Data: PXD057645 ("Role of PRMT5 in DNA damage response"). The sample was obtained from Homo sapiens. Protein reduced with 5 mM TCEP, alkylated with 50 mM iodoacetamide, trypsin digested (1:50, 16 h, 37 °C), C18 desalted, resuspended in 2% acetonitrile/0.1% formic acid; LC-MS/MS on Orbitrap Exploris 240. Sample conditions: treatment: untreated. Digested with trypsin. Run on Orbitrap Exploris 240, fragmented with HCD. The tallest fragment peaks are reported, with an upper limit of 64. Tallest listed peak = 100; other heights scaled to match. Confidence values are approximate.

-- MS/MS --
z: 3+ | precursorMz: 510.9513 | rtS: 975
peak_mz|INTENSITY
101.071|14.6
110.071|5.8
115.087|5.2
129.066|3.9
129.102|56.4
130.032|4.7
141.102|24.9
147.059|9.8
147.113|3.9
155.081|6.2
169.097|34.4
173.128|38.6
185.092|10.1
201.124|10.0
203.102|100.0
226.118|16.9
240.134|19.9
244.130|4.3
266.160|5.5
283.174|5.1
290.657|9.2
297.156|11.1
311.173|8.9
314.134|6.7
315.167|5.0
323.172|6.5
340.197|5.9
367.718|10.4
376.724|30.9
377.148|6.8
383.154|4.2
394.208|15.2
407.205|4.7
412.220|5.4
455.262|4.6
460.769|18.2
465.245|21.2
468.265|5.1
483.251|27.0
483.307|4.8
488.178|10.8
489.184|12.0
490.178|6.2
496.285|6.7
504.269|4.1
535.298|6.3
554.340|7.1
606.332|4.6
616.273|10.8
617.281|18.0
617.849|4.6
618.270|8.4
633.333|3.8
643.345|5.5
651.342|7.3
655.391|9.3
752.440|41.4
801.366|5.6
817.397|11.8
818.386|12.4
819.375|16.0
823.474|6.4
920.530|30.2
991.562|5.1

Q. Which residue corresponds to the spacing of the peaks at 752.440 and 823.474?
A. Taking the difference yields 71.034, in agreement with alanine (A), residue mass 71.037.

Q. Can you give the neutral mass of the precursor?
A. 1529.832 Da = 3 × (m/z − 1.00728).

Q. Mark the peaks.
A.
a2	101.071
Imm-H	110.071
b2	129.066
y1-H2O	129.102
y1	147.113
y2-NH3	201.124
b3	226.118
internal APA	240.134
internal AAT	244.130
b4	297.156
internal APAA	311.173
internal AAAT	315.167
y7-H2O++	367.718
y7++	376.724
internal PTAH	407.205
internal PAAAT	412.220
y9++	460.769
y15+++	468.265
y4	483.307
y10++	496.285
internal PTAHK	535.298
y5	554.340
internal PTAHKA	606.332
y13++	617.849
y6	655.391
y7	752.440
y8	823.474
y9	920.530
y10	991.562

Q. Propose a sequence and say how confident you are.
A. GAPAAATAPAPTAHKAK (confidence 99%)